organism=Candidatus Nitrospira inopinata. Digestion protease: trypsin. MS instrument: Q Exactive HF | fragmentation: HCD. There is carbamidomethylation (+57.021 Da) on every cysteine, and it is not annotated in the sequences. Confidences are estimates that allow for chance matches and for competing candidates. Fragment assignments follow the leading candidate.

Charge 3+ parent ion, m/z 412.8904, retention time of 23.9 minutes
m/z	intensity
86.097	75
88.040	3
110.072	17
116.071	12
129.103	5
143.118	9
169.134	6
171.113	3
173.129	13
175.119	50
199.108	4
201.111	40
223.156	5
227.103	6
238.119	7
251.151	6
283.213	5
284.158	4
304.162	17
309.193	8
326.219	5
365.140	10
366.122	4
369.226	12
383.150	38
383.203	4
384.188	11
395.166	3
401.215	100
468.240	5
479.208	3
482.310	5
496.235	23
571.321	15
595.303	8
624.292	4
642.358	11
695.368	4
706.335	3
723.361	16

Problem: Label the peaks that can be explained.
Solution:
m/z 175.119: y1 +R
m/z 304.162: y2 +E
m/z 401.215: y3 +P
m/z 201.111: y3^2
m/z 571.321: y5 +GL
m/z 642.358: y6 +A
m/z 383.150: b3 +NMH
m/z 496.235: b4 +I
m/z 595.303: b5 +V
m/z 723.361: b7 +AG
m/z 383.203: y3-H2O
m/z 384.188: y3-NH3
m/z 365.140: b3-H2O
m/z 366.122: b3-NH3
m/z 479.208: b4-NH3
m/z 706.335: b7-NH3
m/z 468.240: a4
m/z 695.368: a7
m/z 143.118: int(VA-CO)
m/z 171.113: int(VA)
m/z 199.108: int(PE-CO)
m/z 223.156: int(HI-CO)
m/z 227.103: int(PE)
m/z 251.151: int(HI)
m/z 86.097: imm. L/I
m/z 110.072: imm. H

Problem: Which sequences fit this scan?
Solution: NMHIVAGLPER
ID confidence: near certain

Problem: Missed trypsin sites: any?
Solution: It has none.

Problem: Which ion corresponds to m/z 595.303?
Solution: m/z 595.303: b5, the first 5 residues (NMHIV), charge 1+.